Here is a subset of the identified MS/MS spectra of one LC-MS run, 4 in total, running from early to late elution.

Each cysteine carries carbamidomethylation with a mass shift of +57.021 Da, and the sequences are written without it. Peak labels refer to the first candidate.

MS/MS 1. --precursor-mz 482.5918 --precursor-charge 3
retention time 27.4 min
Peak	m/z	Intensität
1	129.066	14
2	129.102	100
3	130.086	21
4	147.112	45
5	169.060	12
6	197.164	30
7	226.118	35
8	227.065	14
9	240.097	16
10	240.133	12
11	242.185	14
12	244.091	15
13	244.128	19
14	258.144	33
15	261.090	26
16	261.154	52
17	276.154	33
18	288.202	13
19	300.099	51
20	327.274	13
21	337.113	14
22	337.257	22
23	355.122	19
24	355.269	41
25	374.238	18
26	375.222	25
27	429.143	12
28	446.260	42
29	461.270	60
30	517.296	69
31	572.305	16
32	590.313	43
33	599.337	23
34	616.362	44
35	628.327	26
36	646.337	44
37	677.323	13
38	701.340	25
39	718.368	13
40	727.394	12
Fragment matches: 129.102 y1-H2O | 130.086 y1-NH3 | 147.112 y1 | 242.185 b2 | 244.128 y2-NH3 | 261.154 y2 | 327.274 a3 | 337.257 b3-H2O | 355.269 b3 | 374.238 y3 | 461.270 y4 | 572.305 y5-H2O | 590.313 y5 | 599.337 b5 | 701.340 y6-NH3 | 718.368 y6 | 727.394 b6
Peptide call: KIIEDQQESLNK via the M+1 peak (90%)
Intensity explained: 47%; Protein match: Lupus La protein (SSB, P05455)

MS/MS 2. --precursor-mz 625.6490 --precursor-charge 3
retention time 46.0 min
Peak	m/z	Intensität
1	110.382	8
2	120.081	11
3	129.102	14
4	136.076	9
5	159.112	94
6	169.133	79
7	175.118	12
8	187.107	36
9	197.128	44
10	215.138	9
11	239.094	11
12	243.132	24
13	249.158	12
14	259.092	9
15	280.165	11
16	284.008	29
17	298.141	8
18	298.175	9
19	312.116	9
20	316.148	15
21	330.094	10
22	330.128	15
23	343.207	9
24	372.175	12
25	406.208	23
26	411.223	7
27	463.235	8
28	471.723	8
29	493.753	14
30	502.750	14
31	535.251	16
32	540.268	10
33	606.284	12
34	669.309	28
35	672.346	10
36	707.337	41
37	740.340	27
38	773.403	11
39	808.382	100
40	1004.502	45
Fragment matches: 129.102 y1-H2O | 159.112 a2 | 169.133 PV-CO internal | 187.107 b2 | 197.128 PV internal | 215.138 EL-CO internal | 243.132 EL internal | 259.092 EE internal | 280.165 PVT-H2O internal | 298.141 b3-H2O | 298.175 PVT internal | 312.116 EEA-H2O internal | 316.148 b3 | 330.128 EEA internal | 372.175 ELE internal | 406.208 y4 | 411.223 b4-H2O | 493.753 y10-H2O²⁺ | 502.750 y10²⁺ | 535.251 y5 | 540.268 b5-H2O | 606.284 y6 | 669.309 b6-H2O | 707.337 y7 | 740.340 b7-H2O | 808.382 y8 | 1004.502 y10
Peptide call: SVELEEALPVTTAEGMAK (90%)
Intensity explained: 83%; Protein match: Histone H1.10 (H1-10, Q92522)

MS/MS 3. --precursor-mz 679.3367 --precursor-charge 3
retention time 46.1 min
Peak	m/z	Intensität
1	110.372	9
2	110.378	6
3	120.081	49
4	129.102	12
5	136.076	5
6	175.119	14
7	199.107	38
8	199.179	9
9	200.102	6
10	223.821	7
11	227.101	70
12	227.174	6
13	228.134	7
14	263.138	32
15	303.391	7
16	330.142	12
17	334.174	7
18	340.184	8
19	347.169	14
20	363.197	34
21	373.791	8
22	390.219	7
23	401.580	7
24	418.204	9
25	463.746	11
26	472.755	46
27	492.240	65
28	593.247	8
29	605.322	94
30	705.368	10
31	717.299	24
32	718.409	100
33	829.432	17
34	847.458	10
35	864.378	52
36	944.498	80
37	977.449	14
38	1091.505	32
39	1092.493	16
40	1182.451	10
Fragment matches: 120.081 immonium F | 175.119 y1 | 199.107 PE-CO internal | 199.179 LL-CO internal | 227.101 PE internal | 227.174 LL internal | 228.134 LN internal | 340.184 PEL internal | 363.197 y3 | 463.746 y8-H2O²⁺ | 472.755 y8²⁺ | 492.240 y4 | 605.322 y5 | 717.299 b7 | 718.409 y6 | 829.432 y7-H2O | 847.458 y7 | 864.378 b8 | 944.498 y8 | 977.449 b9 | 1091.505 b10
Peptide call: KGEESEGFLNPELLETSR via the M+1 peak (90%)
Intensity explained: 80%; Protein match: E3 ubiquitin-protein ligase RBBP6 (RBBP6, Q7Z6E9)

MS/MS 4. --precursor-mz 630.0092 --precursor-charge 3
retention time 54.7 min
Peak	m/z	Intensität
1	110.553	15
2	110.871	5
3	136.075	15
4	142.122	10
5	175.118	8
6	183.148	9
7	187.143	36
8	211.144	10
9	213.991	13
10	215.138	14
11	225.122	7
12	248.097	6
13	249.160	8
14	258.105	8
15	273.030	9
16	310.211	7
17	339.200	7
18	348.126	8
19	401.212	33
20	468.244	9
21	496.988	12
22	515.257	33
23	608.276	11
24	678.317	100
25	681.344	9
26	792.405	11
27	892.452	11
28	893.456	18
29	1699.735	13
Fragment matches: 136.075 immonium Y | 175.118 y1 | 183.148 PL-CO internal | 187.143 a2 | 211.144 PL internal | 215.138 b2 | 258.105 QE internal | 310.211 b3-H2O | 339.200 PLQ internal | 401.212 y3 | 468.244 PLQE internal | 515.257 y4 | 678.317 y5 | 892.452 y7 | 893.456 y7+i
Peptide call: ITISPLQELTLYNPER via the M+1 peak (90%)
Intensity explained: 70%; Protein match: Insulin-like growth factor 2 mRNA-binding protein 3 (IGF2BP3, O00425)

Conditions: The sample was taken from Homo sapiens. The sample was digested using trypsin. Peptides were fragmented with HCD.